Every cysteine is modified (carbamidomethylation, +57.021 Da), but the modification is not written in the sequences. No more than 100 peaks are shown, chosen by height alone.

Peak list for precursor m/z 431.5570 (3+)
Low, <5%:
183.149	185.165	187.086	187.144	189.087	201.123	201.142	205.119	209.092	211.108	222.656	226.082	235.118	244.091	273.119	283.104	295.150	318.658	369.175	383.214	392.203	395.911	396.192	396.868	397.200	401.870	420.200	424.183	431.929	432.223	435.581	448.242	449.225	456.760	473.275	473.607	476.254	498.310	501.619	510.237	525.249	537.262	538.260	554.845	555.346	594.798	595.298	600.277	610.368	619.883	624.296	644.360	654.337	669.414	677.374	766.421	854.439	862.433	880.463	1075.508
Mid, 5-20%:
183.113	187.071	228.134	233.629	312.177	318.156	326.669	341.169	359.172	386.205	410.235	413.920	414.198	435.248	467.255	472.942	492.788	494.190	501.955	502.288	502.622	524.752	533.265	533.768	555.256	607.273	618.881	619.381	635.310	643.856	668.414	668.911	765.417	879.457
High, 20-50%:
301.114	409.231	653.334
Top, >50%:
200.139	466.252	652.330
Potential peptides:
- NLGQ(deam)NLWGPHR - confident, 98%
Modifications: deamidation on Q4; Molecular formula: C57H85N19O16; Monoisotopic mass: 1291.6422 Da; Error: +5.4 ppm; Intensity explained: 65%; Bond coverage: 7 of 10; Protein's organism: Homo sapiens; Observed mass: 1291.649 Da; Order not fixed by the main ion series: N1-L2, G3-Q4, H10-R11
Fragment annotation: y2 at 312.18; y3 at 409.23; y3++ at 205.12; y4 at 466.25; y4++ at 233.63; y5 at 652.33; y5++ at 326.67; y6 at 765.42; y6++ at 383.21; y7 at 879.46; y9++ at 533.27; b2 at 228.13; b4 at 414.20; y2-NH3 at 295.15; y3-NH3 at 392.20; y4-H2O at 448.24; y4-NH3 at 449.23; y5-NH3 at 635.31; y5-NH3++ at 318.16; y7-NH3 at 862.43; y9-NH3++ at 524.75; b2-NH3 at 211.11; b4-H2O at 396.19; b6-NH3 at 624.30; a2 at 200.14; a4 at 386.21; internal-GQ(deam) at 187.07; internal-PH at 235.12; internal-Q(deam)N at 244.09; internal-GQ(deam)N at 301.11; a2 isotope at 201.14; y5-NH3++ isotope at 318.66; y3 isotope at 410.24; y4 isotope at 467.26; y9-NH3++ isotope at 525.25; y9++ isotope at 533.77; y5 isotope at 653.33; y5 2nd isotope at 654.34; y6 isotope at 766.42; y7 isotope at 880.46

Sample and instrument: The specimen is from Homo sapiens. Recorded for this sample: run type: fraction series; material: cell lysate tryptic digest; method: 2D SCX-RP UHPLC-MS/MS, short gradients; fraction: SCX 500 mM salt step. Cleaved with trypsin. Dissociation method: HCD.